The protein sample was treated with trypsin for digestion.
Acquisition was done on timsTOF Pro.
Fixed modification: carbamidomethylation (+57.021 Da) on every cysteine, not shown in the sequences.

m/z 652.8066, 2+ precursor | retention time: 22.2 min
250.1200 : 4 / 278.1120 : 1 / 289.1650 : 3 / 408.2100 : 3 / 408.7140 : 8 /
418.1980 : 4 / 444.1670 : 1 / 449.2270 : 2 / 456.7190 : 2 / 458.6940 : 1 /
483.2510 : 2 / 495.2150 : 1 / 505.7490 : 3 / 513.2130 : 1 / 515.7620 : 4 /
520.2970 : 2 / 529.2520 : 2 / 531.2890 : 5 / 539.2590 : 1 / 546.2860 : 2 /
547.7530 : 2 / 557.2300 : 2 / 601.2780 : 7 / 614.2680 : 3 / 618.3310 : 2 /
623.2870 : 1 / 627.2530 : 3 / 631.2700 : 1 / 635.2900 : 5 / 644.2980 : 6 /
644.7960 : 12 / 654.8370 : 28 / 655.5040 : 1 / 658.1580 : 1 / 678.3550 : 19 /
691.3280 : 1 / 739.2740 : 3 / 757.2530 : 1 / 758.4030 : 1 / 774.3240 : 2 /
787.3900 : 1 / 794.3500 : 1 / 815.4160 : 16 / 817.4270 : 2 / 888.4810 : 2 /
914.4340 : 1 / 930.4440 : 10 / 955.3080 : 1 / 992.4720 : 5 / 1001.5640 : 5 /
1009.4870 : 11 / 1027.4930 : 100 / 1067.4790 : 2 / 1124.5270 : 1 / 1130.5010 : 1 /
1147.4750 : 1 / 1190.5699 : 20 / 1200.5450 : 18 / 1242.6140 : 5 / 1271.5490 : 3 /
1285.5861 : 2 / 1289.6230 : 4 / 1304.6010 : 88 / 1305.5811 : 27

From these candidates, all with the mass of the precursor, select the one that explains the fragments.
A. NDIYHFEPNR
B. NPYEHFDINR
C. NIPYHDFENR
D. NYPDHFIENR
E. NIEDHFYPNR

Answer: D
Counting the matched b and y ions gives 3 for A, 4 for B, 4 for C, 13 for D and 3 for E.

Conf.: 99%
Annotation:
289.1650 → y2 +NR
418.1980 → y3 +E
531.2890 → y4 +I
678.3550 → y5 +F
815.4160 → y6 +H
408.2100 → y6²⁺
930.4440 → y7 +D
1027.4930 → y8 +P
1190.5699 → y9 +Y
278.1120 → b2 +NY
627.2530 → b5 +PDH
774.3240 → b6 +F
1130.5010 → b9 +IEN
456.7190 → y7-H2O²⁺
1009.4870 → y8-H2O
557.2300 → b9-NH3²⁺
250.1200 → a2
644.2980 → precursor-NH3²⁺
1304.6010 → precursor
513.2130 → int. YPDH